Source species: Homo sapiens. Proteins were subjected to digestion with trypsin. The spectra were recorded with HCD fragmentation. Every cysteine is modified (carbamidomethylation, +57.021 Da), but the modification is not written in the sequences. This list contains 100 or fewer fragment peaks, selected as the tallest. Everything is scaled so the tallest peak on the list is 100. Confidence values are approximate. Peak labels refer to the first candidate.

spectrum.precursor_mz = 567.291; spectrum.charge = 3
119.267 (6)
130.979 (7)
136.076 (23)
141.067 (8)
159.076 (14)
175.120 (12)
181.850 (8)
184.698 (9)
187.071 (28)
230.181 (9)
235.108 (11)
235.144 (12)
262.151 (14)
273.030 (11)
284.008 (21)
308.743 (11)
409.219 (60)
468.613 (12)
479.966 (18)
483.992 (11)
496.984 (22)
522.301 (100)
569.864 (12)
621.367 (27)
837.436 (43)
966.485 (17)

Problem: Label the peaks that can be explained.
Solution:
- 136.076: Y immonium
- 159.076: a2
- 175.120: y1
- 187.071: b2
- 235.108: int. AY
- 262.151: y2
- 409.219: y3
- 522.301: y4
- 621.367: y5
- 837.436: y7
- 966.485: y8

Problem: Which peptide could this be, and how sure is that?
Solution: GELTAYVEDTVLFSR 99%

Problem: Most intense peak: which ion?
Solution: The signal at m/z 522.301 is annotated y4: the last 4 residues (LFSR), charge 1+.

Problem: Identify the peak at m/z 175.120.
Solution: The identity of the m/z 175.120 peak is y1: the last residue (R), charge 1+.